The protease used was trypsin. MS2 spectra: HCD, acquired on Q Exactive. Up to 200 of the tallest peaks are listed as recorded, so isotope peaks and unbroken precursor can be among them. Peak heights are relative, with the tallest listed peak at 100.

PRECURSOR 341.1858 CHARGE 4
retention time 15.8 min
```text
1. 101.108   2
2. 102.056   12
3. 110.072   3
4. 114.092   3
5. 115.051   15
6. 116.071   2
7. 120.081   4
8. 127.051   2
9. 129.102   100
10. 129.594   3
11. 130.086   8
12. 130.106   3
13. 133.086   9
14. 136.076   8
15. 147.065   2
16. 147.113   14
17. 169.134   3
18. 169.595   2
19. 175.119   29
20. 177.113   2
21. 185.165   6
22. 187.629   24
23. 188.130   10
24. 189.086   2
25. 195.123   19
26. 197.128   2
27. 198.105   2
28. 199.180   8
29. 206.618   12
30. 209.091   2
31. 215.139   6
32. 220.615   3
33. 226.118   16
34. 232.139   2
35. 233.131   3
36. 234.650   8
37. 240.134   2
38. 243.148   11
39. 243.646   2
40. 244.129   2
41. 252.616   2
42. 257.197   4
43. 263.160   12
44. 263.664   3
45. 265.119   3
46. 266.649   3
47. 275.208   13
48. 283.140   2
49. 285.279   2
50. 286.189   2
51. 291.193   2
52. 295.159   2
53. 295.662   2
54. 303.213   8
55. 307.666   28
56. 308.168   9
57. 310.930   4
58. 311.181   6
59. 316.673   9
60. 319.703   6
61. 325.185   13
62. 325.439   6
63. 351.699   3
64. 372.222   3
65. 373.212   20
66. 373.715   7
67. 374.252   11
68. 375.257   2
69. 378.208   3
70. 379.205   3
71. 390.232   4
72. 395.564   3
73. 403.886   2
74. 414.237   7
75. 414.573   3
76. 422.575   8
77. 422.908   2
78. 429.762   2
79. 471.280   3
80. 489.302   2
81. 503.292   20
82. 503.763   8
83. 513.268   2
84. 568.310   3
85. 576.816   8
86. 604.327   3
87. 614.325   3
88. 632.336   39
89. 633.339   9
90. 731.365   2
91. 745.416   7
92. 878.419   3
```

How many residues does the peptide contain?
Peptide length = 12 residues.

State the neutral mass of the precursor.
Take the m/z, subtract 1.00728, multiply what remains by 4, and you get 1360.714 Da.

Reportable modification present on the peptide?
Yes. To report: oxidation on M5.

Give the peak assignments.
175.119 is y1 +R, 303.213 is y2 +K, 374.252 is y3 +A, 187.629 is y3++, 503.292 is y4 +E, 632.336 is y5 +E, 316.673 is y5++, 745.416 is y6 +I, 373.212 is y6++, 429.762 is y7++ +I, 115.051 is b2 +GG, 252.616 is b5++ +NKM[Oxidation], 286.189 is y2-NH3, 243.148 is y4-H2O++, 614.325 is y5-H2O, 307.666 is y5-H2O++, 325.185 is p-CH4SO++++, 101.108 is imm K, 102.056 is imm E, 188.130 is y3++ iso1, 308.168 is y5-H2O++ iso1, 373.715 is y6++ iso1, 375.257 is y3 iso1, 633.339 is y5 iso1

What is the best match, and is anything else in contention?
GGNKM[Oxidation]IIEEAKR (confidence 99%)

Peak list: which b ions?
b2 and b5.